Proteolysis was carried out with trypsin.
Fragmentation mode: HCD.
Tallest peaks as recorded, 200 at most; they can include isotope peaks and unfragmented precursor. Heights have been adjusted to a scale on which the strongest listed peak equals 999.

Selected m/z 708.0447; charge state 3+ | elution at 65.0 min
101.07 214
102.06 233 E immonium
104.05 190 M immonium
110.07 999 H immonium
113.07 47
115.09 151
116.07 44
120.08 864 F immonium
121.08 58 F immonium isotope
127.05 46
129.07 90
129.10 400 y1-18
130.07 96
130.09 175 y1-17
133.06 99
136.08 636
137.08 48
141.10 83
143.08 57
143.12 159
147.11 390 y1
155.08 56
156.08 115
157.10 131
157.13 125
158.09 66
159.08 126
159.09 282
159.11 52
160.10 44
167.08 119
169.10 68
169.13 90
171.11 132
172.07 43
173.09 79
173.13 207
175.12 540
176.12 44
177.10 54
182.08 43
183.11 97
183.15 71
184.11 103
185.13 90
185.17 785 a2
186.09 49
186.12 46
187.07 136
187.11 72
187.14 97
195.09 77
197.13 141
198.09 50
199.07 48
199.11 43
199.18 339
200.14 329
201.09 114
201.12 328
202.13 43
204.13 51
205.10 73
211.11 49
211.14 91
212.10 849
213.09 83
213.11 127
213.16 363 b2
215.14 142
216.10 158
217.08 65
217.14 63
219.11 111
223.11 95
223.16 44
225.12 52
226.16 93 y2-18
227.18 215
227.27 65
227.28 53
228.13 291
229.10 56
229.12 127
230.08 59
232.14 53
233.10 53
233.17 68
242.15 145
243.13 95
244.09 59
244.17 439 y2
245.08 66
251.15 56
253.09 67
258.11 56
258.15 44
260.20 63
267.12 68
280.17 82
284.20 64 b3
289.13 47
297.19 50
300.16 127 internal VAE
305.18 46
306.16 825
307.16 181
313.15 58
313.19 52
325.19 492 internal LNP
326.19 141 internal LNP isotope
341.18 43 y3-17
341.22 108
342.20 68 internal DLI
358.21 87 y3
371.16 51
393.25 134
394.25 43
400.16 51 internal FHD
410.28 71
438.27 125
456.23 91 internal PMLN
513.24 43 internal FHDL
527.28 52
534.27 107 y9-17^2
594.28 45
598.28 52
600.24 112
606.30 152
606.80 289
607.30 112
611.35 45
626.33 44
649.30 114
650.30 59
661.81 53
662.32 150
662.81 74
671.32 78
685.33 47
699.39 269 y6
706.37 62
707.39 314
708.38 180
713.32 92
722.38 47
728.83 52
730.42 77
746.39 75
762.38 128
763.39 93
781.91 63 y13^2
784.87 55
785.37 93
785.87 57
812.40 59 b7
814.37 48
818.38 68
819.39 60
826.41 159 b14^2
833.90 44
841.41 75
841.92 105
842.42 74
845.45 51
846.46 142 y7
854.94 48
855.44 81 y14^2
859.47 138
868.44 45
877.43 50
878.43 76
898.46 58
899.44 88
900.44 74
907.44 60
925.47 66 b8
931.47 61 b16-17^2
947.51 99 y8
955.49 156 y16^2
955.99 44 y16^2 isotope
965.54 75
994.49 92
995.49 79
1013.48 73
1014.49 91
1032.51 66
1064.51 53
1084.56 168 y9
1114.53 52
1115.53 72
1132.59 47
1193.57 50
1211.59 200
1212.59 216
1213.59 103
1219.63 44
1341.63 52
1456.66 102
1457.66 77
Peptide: LVAEFHDLIHTFPMLNPK
Certainty: near certain
Formula: C100H152N24O25S
Monoisotopic mass: 2121.1081 Da
Error: +2.0 ppm
Cleavages seen: 14 of 17
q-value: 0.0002
Measured neutral mass: 2121.112 Da
Stretches of unproven order: L1-V2, H6-D7, P13-M14